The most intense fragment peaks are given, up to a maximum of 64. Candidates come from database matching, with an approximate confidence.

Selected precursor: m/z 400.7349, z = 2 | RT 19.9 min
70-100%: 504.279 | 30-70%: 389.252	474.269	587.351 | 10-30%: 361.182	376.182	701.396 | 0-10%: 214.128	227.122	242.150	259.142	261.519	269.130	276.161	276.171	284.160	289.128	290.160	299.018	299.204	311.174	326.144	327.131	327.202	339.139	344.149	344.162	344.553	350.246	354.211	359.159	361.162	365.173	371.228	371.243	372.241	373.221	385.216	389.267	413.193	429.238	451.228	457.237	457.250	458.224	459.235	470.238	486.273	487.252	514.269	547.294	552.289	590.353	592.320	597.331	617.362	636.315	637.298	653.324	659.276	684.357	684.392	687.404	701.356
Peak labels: 299.204 [a3] | 327.202 [b3] | 344.162 [y3-17] | 361.182 [y3] | 457.237 [y4-17] | 474.269 [y4] | 587.351 [y5] | 701.396 [y6]
Proposed sequence: VNIIGER
Reliability: 0.95
Elemental formula: C34H61N11O11 | Calculated mass: 799.4552 Da | Error: +0.1 ppm | Protein match: Isoprenyl transferase (uppS, Q57CY1) | Protein's organism: Brucella abortus | Precursor neutral mass: 799.455 Da

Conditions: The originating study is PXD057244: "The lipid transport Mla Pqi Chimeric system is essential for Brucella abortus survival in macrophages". Species sampled: Brucella abortus. Cleaved with trypsin. The mass spectrometer was timsTOF Pro.